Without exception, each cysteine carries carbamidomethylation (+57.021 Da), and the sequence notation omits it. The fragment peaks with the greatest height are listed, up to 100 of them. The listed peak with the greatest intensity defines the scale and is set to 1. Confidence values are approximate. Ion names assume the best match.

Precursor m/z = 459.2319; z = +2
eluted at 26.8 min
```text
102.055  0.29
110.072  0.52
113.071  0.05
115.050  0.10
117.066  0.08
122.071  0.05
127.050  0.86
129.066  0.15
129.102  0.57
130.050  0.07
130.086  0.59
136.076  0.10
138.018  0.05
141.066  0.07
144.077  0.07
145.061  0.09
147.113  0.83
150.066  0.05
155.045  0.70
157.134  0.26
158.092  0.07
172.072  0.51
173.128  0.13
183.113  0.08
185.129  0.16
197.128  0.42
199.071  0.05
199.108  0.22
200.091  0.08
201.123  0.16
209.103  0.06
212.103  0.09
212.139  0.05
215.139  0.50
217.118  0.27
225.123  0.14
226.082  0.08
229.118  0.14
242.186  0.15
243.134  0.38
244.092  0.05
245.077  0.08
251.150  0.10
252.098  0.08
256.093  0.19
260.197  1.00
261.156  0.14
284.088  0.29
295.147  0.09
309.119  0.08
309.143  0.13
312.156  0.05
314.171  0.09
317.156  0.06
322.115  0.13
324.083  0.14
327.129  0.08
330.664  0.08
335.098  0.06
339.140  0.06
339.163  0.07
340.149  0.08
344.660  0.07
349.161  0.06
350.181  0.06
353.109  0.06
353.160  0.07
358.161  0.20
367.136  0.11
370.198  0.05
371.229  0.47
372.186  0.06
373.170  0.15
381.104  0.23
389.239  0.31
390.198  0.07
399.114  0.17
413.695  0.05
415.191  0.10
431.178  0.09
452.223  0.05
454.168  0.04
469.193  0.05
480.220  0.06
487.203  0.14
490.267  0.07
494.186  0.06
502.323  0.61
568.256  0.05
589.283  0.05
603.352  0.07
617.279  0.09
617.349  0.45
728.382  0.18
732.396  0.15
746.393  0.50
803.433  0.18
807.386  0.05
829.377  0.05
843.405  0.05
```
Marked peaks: y1+ +K at 147.113, y2+ +L at 260.197, y3+ +E at 389.239, y4+ +L at 502.323, y5+ +D at 617.349, y6+ +E at 746.393, b2+ +GN at 172.072, y1-H2O+ at 129.102, y1-NH3+ at 130.086, y2-H2O+ at 242.186, y3-H2O+ at 371.229, y6-H2O+ at 728.382, y7-NH3+ at 843.405, b2-NH3+ at 155.045, b3-NH3+ at 284.088, b4-NH3+ at 399.114, a2+ at 144.077, int EDL-H2O at 340.149, int EDL at 358.161, int EDLE at 487.203, imm. E at 102.055
Sequence: GNEDLELK - 99%
Formula: C38H64N10O16 | Monoisotopic mass: 916.4502 Da | Matched intensity: 46% | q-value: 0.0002 | Residues the ladder does not order: G1-N2

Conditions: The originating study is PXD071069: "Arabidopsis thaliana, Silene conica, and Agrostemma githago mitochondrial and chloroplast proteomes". The digestion used trypsin. Acquired on Q Exactive HF with HCD.